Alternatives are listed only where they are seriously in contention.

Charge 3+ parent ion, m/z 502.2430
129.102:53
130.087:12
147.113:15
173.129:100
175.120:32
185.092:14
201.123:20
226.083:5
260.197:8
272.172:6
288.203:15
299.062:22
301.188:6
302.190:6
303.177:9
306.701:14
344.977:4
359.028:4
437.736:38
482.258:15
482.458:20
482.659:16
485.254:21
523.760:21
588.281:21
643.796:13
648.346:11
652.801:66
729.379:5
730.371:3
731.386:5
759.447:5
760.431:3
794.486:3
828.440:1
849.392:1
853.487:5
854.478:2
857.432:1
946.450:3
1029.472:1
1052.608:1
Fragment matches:
y1 175.120
y2 272.172
y8 2+ 437.736
y10 2+ 523.760
y11 2+ 588.281
y12 2+ 652.801
b2 201.123
y6-NH3 729.379
y8-NH3 857.432
y12-H2O 2+ 643.796
a2 173.129
ID: SIEEGDGAFGRNPR
Est. probability: 0.90
Theoretical neutral mass: 1503.7066 Da
Precursor error: +0.4 ppm
Intensity explained: 52%
Cleavages seen: 6 of 13
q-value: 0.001
From protein: GRB10-interacting GYF protein 1 (Gigyf1, Q99MR1)
Position in protein: 137-150
Species: Mus musculus
Precursor neutral mass: 1503.707 Da
Order not fixed by the main ion series: S1-I2, G5-D6, G7-N12

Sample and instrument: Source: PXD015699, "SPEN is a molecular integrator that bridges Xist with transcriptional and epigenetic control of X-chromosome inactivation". The sample material stems from Mus musculus. The sample was digested using trypsin. Mass spectrometer Q Exactive HF-X, fragmentation HCD.